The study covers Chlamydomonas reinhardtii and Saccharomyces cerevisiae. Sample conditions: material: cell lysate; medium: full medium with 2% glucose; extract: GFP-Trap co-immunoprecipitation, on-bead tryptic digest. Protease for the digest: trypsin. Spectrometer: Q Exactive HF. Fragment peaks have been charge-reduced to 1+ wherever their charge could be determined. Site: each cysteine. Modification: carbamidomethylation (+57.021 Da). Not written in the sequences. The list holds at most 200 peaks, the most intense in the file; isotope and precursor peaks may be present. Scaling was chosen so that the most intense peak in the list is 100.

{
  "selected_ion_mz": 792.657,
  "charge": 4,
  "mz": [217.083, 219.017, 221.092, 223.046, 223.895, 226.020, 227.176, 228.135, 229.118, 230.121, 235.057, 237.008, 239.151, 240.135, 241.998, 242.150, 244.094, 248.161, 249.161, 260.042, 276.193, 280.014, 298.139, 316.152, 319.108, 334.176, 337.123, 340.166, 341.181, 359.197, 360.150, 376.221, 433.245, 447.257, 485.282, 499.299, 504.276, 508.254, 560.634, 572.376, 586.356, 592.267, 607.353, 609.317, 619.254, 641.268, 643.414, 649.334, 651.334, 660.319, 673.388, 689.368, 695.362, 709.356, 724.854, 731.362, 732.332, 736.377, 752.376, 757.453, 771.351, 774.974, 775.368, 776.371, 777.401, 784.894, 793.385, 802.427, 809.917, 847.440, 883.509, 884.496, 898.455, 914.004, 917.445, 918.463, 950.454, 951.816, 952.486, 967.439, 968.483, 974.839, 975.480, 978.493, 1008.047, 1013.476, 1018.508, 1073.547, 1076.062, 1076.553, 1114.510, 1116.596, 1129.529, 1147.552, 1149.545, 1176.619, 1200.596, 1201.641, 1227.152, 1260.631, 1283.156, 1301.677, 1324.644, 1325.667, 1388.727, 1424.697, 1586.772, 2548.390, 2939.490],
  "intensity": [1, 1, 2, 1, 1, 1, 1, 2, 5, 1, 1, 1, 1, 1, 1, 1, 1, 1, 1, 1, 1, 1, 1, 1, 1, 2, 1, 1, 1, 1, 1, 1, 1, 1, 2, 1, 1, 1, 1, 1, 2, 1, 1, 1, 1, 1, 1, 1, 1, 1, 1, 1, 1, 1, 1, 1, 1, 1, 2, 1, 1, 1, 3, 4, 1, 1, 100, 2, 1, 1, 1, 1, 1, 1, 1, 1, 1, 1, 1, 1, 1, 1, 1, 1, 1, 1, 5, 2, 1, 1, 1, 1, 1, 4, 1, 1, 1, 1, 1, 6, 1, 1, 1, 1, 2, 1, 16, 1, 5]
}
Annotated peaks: 248.161 = y2 | 376.221 = y3 | 586.356 = y5 | 673.388 = y6 | 802.427 = y7 | 917.445 = y8 | 1018.508 = y9 | 1147.552 = y10 | 1260.631 = y11 | 1388.727 = y12 | 1076.062 = y19++ | 2939.490 = y27 | 229.118 = b2 | 316.152 = b3 | 359.197 = y3-NH3 | 1129.529 = y10-H2O | 298.139 = b3-H2O | 360.150 = internal SGSQ | 230.121 = b2 isotope
Peptide call: VESGSQQTSIHSTPIVQKLETDESPIQTK
ID confidence: 0.90
Modified residues: none
Matched intensity: 18%
Backbone bonds with an ion: 13 of 28
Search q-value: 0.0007
Source protein: High-affinity glucose transporter HXT2 (HXT2, P23585)
Measured neutral mass: 3166.599 Da
Stretches of unproven order: V1-E2, G4-I10, H11-Q17, P25-I26, T28-K29